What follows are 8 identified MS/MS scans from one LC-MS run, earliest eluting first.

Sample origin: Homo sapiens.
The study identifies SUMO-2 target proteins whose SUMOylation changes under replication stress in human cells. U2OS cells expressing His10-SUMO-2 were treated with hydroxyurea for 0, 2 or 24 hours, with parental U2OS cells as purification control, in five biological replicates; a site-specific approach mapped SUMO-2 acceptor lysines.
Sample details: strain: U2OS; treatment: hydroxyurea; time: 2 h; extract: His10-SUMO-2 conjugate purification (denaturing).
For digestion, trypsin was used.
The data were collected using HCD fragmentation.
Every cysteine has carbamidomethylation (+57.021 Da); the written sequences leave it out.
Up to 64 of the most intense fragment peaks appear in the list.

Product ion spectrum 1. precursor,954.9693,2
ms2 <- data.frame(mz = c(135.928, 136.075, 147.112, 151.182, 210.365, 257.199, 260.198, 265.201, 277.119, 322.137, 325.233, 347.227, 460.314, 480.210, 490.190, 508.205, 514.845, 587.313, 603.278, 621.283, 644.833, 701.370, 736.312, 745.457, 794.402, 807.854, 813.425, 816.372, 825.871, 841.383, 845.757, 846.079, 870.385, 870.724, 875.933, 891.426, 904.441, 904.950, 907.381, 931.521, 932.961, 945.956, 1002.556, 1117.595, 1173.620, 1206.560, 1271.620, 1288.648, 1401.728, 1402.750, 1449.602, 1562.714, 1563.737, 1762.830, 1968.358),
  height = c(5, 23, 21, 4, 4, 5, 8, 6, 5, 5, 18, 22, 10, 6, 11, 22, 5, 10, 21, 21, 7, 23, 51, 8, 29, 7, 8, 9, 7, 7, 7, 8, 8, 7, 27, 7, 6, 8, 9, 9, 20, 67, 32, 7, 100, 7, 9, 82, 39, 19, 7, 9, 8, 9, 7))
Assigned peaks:
ion	m/z
y1+ +K	147.112
y2+ +L	260.198
y3+ +S	347.227
y4+ +I	460.314
y6+ +RE	745.457
y8+ +GE	931.521
y9+ +A	1002.556
y11+ +GN	1173.620
y11++	587.313
y12+ +N[+0.9840]	1288.648
y12++	644.833
y13+ +L	1401.728
y13++	701.370
y15++ +GE	794.402
y16++ +Y	875.933
y17++ +G	904.441
b3+ +TGY	322.137
b5+ +GE	508.205
b6+ +L	621.283
b7+ +N[+0.9840]	736.312
b9+ +GN	907.381
b14+	1449.602
b15+ +I	1562.714
b17+ +SL	1762.830
y12-NH3+	1271.620
b5-H2O+	490.190
b6-H2O+	603.278
b16-H2O++	816.372
a5+	480.210
precursor-H2O++	945.956
Y immonium	136.075
y17++ M+1	904.950
Match: TGYGELN[+0.9840]GNAGEREISLK - very high, 99%
Calculated monoisotopic mass: 1907.9225 Da
Cleavages seen: 13 of 17
Protein match: FMR1-interacting protein NUFIP2 (NUFIP2, Q7Z417)
Protein's organism: Homo sapiens

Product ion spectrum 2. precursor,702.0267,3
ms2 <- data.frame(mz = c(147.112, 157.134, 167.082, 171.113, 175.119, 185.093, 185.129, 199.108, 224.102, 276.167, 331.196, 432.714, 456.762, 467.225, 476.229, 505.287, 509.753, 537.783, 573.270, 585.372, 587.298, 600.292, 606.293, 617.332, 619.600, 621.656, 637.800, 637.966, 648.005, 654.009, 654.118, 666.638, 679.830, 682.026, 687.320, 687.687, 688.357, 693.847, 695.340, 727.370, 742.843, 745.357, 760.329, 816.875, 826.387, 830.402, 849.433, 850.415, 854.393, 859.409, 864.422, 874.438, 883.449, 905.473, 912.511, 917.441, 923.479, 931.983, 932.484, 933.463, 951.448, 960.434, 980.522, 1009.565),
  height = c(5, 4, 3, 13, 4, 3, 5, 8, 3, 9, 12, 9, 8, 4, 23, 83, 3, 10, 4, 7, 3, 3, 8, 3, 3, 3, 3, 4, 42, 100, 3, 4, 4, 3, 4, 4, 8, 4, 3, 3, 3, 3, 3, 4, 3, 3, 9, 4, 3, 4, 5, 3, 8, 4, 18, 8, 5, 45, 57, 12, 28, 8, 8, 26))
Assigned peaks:
ion	m/z
y1+ +R	175.119
y2+ +T	276.167
y5+ +PVL	585.372
y8+ +PET	912.511
y8++	456.762
y9+ +P	1009.565
y9++	505.287
y11++ +HS	617.332
y17++	883.449
y18++ +P	931.983
y18+++	621.656
y19+++ +P	654.009
y18-NH3++	923.479
b2-H2O+	224.102
y18++ M+1	932.484
Match: [+43.0058]-TPPSTTVGSHSPPETPVLTR - very high, 99%
Calculated monoisotopic mass: 2103.0596 Da
Cleavages seen: 9 of 19
Protein match: MYND-type zinc finger-containing chromatin reader ZMYND8 (ZMYND8, Q9ULU4)
Protein's organism: Homo sapiens

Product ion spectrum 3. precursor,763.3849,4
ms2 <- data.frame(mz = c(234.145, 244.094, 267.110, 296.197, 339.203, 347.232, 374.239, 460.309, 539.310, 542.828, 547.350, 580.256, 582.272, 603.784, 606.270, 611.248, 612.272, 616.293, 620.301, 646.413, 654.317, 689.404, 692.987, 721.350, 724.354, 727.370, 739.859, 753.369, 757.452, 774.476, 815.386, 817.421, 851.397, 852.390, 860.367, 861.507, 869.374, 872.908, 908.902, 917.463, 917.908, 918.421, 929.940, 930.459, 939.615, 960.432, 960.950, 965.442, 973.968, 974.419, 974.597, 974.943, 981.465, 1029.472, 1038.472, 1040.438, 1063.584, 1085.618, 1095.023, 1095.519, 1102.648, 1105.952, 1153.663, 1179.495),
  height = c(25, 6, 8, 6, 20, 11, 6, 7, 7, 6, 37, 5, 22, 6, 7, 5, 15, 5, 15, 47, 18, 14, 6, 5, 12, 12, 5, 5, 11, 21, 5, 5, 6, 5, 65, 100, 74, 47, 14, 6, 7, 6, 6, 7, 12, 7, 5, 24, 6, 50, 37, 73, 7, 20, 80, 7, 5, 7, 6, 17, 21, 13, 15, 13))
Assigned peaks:
ion	m/z
y2+ +SK	234.145
y3+ +I	347.232
y4+ +L	460.309
y5+ +S	547.350
y6+ +V	646.413
y7+ +Q	774.476
y8+ +S	861.507
y9+ +I	974.597
y10+ +Q	1102.648
b2+ +EN	244.094
b15++	869.374
b16++ +P	917.908
b16+++	612.272
b18++ +LQ	1038.472
b19++ +I	1095.023
y7-NH3+	757.452
y10-NH3+	1085.618
y10-H2O++	542.828
b5-H2O+	611.248
b15-H2O++	860.367
b16-H2O++	908.902
b17-H2O++	965.442
b18-H2O++	1029.472
internal PLQ	339.203
b19++ M+1	1095.519
Match: ENEQQPDHTNRGTTEPLQISQVSLISK with an M+1 precursor - high, 90%
Calculated monoisotopic mass: 3048.5112 Da
Cleavages seen: 12 of 26
Protein match: Zinc finger and BTB domain-containing protein 25 (ZBTB25, P24278)
Protein's organism: Homo sapiens

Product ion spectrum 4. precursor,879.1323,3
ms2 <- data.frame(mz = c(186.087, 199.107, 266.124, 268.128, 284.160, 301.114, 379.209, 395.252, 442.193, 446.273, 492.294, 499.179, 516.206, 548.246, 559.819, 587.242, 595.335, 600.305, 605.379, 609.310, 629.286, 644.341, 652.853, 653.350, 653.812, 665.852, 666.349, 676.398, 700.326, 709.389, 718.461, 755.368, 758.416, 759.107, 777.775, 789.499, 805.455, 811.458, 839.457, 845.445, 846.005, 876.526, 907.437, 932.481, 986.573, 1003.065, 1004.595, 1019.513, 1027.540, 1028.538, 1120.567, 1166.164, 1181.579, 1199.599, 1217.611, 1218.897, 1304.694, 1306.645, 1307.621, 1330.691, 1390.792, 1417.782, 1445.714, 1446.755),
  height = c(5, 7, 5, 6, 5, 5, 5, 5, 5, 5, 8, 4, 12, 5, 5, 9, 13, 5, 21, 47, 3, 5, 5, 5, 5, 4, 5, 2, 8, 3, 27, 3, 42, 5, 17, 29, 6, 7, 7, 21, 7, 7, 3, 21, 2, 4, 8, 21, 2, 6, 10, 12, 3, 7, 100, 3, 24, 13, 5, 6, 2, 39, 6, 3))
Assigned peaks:
ion	m/z
y4+	446.273
y7+ +PSQ	758.416
y8+ +S	845.445
y9+ +S	932.481
y10+ +S	1019.513
y11+ +T	1120.567
y12+ +P	1217.611
y12++	609.310
y13+ +L	1330.691
y13++	665.852
y14+ +D	1445.714
b2+ +HQ	266.124
b3+ +I	379.209
b4+ +L	492.294
b5+ +L	605.379
b6+ +L	718.461
b7+ +A	789.499
b7++	395.252
b8+ +S	876.526
b9+ +Q	1004.595
b10++ +N	559.819
b11++ +A	595.335
b12+ +D	1304.694
b12++	652.853
b13+ +L	1417.782
b13++	709.389
y6-NH3+	644.341
y12-H2O+	1199.599
y12-H2O++	600.305
b9-H2O+	986.573
internal NA	186.087
internal PT	199.107
internal NAD	301.114
b12++ M+1	653.350
y13++ M+1	666.349
Match: HQILLLASQNADLPTSSSPSQGTLR with an M+1 precursor - high, 90%
Calculated monoisotopic mass: 2633.3773 Da
Cleavages seen: 18 of 24
Protein match: Sal-like protein 1 (SALL1, Q9NSC2)
Protein's organism: Homo sapiens

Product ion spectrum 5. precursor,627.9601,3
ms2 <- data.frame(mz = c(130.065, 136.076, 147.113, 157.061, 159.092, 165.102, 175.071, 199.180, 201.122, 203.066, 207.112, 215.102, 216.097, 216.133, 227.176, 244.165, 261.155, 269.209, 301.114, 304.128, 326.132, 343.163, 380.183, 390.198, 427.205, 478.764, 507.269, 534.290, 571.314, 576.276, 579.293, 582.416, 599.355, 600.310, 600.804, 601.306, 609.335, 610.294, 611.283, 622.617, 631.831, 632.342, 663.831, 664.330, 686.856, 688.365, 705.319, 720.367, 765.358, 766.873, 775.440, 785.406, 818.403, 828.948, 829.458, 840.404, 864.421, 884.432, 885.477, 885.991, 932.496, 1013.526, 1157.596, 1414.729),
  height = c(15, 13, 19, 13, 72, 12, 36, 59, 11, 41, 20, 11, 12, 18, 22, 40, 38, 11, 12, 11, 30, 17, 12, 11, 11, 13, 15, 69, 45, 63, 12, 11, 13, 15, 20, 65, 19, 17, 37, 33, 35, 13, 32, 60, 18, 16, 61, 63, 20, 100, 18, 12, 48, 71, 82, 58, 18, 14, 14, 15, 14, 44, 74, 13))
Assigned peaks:
ion	m/z
y1+ +K	147.113
y2+ +N	261.155
y3+ +E	390.198
y4+ +W	576.276
y5+ +E	705.319
y6+ +L	818.403
y9++ +PEI	579.293
y11++ +SK	686.856
y12++ +C	766.873
y13++ +F	840.404
b2+ +N[+0.9840]S	203.066
a2+	175.071
W immonium	159.092
Match: N[+0.9840]SFCSKPEILEWENK - very high, 99%
Calculated monoisotopic mass: 1880.8615 Da
Cleavages seen: 10 of 14
Protein match: Zinc finger MYM-type protein 2 (ZMYM2, Q9UBW7)
Protein's organism: Homo sapiens

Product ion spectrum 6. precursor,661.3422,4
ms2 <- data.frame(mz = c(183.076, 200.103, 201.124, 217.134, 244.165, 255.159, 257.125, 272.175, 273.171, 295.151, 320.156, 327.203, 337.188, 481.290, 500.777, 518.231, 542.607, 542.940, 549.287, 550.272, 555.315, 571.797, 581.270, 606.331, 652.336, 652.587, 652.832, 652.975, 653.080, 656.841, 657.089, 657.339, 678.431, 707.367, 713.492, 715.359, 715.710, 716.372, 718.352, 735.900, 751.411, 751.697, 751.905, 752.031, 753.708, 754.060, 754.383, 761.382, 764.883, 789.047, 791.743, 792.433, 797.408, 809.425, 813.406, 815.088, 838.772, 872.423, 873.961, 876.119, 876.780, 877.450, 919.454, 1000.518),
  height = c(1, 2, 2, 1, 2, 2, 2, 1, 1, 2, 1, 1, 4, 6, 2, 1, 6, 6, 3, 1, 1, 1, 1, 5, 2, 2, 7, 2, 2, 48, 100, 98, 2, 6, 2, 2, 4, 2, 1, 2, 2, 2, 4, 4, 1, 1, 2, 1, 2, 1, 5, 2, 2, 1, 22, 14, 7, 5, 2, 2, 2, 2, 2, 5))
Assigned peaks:
ion	m/z
y4+	549.287
y6+ +FL	809.425
y9++ +RFV	606.331
y11++ +SD	707.367
y12++ +D	764.883
y13++ +P	813.406
y13+++	542.607
y14++ +K	877.450
y18+++	753.708
y20+++ +AI	815.088
y21+++ +A	838.772
b2+ +QA	200.103
b2-NH3+	183.076
b8-NH3+	872.423
b9-NH3+	1000.518
precursor-H2O++++	656.841
precursor-NH3++++	657.089
y13+++ M+1	542.940
precursor-NH3++++ M+1	657.339
Match: QAAIDRFSKPDSDRFVFLLCTR - high, 90%
Calculated monoisotopic mass: 2641.3435 Da
Cleavages seen: 10 of 21

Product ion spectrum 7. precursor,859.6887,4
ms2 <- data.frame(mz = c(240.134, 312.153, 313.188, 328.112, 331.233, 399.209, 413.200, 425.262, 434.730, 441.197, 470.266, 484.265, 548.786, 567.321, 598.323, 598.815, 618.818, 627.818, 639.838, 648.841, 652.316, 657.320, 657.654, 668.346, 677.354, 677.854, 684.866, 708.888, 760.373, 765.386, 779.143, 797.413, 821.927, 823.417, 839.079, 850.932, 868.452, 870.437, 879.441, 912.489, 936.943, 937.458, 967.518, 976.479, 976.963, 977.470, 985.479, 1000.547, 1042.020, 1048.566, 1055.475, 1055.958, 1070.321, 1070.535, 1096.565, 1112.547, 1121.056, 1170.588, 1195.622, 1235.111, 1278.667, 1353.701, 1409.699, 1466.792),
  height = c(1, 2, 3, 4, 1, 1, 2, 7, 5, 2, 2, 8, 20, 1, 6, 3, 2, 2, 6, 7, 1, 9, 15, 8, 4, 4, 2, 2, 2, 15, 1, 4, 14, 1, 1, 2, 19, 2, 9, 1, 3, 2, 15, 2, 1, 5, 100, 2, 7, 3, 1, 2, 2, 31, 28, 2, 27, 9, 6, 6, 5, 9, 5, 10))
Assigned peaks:
ion	m/z
y3+ +IHR	425.262
y12++	765.386
y13++ +I	821.927
y14++ +D	879.441
y15++ +D	936.943
y16++ +P	985.479
y16+++	657.320
y17++ +L	1042.020
y18++ +G	1070.535
y19++ +T	1121.056
y20++ +V	1170.588
y21++ +E	1235.111
b7+	797.413
b7++	399.209
b8+ +A	868.452
b8++	434.730
b9+ +V	967.518
b9++	484.265
b10+ +E	1096.565
b10++	548.786
b11+ +V	1195.622
b11++	598.323
b12++ +T	648.841
b13+ +G	1353.701
b13++	677.354
b14+ +L	1466.792
y14-H2O++	870.437
y16-H2O++	976.479
y16-NH3++	976.963
y19-NH3++	1112.547
b5-H2O+	567.321
b12-H2O+	1278.667
b12-H2O++	639.838
b13-H2O++	668.346
internal PDD	328.112
internal LPDD	441.197
y16+++ M+1	657.654
b13++ M+1	677.854
Match: LIRDSPDAVEVTGLPDDIPFRNPNTYDIHR - high, 90%
Calculated monoisotopic mass: 3434.7219 Da
Cleavages seen: 13 of 29
Protein match: General transcription factor II-I repeat domain-containing protein 1 (GTF2IRD1, Q9UHL9)
Protein's organism: Homo sapiens

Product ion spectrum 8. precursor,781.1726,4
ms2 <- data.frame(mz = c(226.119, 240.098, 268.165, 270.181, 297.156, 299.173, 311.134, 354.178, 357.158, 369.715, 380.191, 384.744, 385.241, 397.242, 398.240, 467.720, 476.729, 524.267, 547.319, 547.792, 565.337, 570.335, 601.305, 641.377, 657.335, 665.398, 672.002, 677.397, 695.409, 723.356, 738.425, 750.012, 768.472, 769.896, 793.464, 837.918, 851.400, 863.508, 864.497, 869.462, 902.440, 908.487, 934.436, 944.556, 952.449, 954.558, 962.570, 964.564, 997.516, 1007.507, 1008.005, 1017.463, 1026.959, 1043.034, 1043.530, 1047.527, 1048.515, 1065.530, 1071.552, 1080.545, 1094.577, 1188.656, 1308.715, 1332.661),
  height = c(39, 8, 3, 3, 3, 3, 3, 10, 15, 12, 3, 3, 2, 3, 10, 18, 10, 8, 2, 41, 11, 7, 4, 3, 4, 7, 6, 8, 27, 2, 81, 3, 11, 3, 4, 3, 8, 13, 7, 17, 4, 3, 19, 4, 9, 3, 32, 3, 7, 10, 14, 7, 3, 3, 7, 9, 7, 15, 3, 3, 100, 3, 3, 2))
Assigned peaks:
ion	m/z
y5+	570.335
y6+ +A	641.377
y7+ +P	738.425
y7++	369.715
y8+ +M	869.462
y9+ +Q	997.516
y10+ +P	1094.577
y10++	547.792
y12+ +TL	1308.715
b3+ +VVA	270.181
b4+ +Q	398.240
b7+ +PSL	695.409
b9+ +PA	863.508
b10+ +V	962.570
y21-NH3++	1071.552
b7-H2O+	677.397
b10-H2O+	944.556
internal QP	226.119
internal PAV	268.165
internal AQP	297.156
internal VAQ	299.173
internal PQQ	354.178
internal PQM	357.158
internal PSLPAV	565.337
Match: VVAQPSLPAVPQQSGGPAQTLPQMPAGPQIR with an M+1 precursor - high, 85%
Calculated monoisotopic mass: 3119.6550 Da
Cleavages seen: 12 of 30
Protein match: Nuclear factor related to kappa-B-binding protein (NFRKB, Q6P4R8)
Protein's organism: Homo sapiens